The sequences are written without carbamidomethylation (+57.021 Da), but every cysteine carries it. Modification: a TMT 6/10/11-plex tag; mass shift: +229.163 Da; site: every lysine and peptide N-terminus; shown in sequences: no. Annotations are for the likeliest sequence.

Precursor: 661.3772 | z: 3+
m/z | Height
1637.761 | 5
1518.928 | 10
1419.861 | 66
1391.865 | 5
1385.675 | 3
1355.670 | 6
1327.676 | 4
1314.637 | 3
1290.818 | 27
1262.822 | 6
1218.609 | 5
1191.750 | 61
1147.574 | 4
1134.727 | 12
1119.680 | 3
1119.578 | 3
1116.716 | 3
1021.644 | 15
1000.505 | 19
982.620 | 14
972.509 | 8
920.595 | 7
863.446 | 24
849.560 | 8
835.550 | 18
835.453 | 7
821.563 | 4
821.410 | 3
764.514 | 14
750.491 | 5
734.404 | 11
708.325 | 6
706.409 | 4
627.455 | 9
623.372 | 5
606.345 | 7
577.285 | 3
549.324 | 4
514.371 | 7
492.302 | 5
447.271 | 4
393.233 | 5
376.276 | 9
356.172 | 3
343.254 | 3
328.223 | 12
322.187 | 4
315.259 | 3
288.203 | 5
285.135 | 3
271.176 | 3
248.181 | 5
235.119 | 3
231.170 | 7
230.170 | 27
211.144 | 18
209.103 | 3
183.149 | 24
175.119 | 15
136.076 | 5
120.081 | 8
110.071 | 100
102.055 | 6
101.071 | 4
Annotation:
101.071: Q immonium
102.055: E immonium
110.071: H immonium
120.081: F immonium
136.076: Y immonium
175.119: y1
209.103: int AH
230.170: intact tag
271.176: y2-NH3
285.135: int HF
288.203: y2
322.187: int AHL
356.172: int HFA
393.233: b1
492.302: b2
514.371: y4
549.324: b3
606.345: b4
627.455: y5
706.409: a5
734.404: b5
764.514: y6
835.453: a6
835.550: y7
863.446: b6
972.509: a7
982.620: y8
1000.505: b7
1119.578: a8
1119.680: y9
1147.574: b8
1218.609: b9
1327.676: a10
1355.670: b10
Shortlist:
1) YVGGQEHFAHLLILR - 99%
Modified residues: only the fixed ones; Molecular formula: C90[13C]4H145N24[15N]O22; Error: -0.1 ppm; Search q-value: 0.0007; Source protein: Alpha-1-acid glycoprotein 1 (ORM1, P02763); Protein positions: 109-123; Protein's organism: Homo sapiens

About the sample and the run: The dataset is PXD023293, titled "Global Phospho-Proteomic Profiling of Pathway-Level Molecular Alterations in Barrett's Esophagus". Organism(s): Homo sapiens. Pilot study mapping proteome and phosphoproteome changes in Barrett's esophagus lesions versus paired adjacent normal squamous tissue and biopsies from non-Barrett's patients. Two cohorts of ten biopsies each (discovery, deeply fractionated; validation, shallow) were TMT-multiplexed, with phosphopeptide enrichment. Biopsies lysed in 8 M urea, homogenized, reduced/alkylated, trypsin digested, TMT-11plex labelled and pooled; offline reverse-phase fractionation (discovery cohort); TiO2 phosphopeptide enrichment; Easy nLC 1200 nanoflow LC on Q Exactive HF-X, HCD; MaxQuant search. Conditions of this sample: material: esophageal biopsy; multiplexed: Barrett's esophagus, paired adjacent normal and non-Barrett's control biopsies. The protease here was trypsin. Instrument used: Q Exactive HF-X. Multiply charged fragments may be listed at their singly charged m/z, since the data were charge-deconvoluted.